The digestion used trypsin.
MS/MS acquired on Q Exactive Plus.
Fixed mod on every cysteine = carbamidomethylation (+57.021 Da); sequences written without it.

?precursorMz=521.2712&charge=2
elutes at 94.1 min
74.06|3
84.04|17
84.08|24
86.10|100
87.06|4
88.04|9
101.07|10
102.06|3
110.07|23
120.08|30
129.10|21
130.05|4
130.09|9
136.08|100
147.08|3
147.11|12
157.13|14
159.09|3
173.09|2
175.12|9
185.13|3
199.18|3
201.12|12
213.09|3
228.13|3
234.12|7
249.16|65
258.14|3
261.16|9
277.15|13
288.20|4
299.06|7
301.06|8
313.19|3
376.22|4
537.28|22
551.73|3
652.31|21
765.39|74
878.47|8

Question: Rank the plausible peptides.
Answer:
  YILDTNFR - near certain

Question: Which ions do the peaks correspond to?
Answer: Imm-T 74.06 | Imm-L/I 86.10 | Imm-N 87.06 | Imm-D 88.04 | Imm-F 120.08 | Imm-Y 136.08 | y1 175.12 | a2 249.16 | b2 277.15 | y4 537.28 | y5 652.31 | y6 765.39 | y7 878.47

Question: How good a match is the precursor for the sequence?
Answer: The calculated m/z is 521.2718, so the error is -1.2 ppm.

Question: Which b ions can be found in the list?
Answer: b2.

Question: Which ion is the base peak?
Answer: Peak m/z 86.10 -> Imm-L/I: the immonium ion of leucine or isoleucine.